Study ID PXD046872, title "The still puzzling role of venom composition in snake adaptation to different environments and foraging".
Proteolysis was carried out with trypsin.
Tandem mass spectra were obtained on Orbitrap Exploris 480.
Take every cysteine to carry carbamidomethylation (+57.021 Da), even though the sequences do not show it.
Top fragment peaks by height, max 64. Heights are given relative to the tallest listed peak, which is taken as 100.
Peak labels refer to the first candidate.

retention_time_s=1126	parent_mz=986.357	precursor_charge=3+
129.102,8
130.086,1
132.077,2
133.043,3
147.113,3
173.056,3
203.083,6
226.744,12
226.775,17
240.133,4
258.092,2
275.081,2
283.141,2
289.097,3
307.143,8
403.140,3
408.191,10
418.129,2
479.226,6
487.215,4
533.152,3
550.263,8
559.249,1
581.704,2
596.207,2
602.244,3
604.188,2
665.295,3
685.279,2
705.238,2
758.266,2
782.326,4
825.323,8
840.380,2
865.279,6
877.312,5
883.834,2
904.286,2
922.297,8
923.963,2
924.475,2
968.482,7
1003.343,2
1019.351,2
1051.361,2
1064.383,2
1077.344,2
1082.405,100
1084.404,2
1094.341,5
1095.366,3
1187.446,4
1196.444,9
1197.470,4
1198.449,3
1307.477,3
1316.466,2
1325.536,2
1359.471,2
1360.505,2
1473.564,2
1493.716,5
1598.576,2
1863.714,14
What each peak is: [(147.113, "y1 +K"), (307.143, "y2 +C"), (408.191, "y3 +T"), (479.226, "y4 +A"), (550.263, "y5 +A"), (665.295, "y6 +D"), (825.323, "y7 +C"), (1082.405, "y9 +PC"), (1196.444, "y10 +N"), (1598.576, "y13 +NCQ"), (883.834, "y15^2 +PA"), (1863.714, "y16 +P"), (173.056, "b1 +(carb)-E"), (487.215, "b4 +KGE"), (602.244, "b5 +D"), (877.312, "b7 +CD"), (1094.341, "b9 +CG"), (596.207, "b10^2 +P"), (1359.471, "b12 +PA"), (1473.564, "b13 +N"), (129.102, "y1-18"), (130.086, "y1-17"), (1064.383, "y9-18"), (1307.477, "y11-17"), (283.141, "b2-18"), (1077.344, "b9-17"), (258.092, "internal-PC"), (275.081, "internal-NC"), (289.097, "internal-CQ"), (403.140, "internal-NCQ"), (533.152, "internal-PCCD"), (604.188, "internal-PCCDA"), (133.043, "imm C(cam)")]
Putative peptide: (carb)-EKGEDCDCGPPANCQNPCCDAATCK
Confidence: highly likely
Modified residues: carbamylation on the N-terminus
Explained intensity: 67%
Cleavages seen: 17 of 24
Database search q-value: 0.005
Protein match: BATXSVMPII5 (A0A1L8D675)
Neutral mass: 2956.049 Da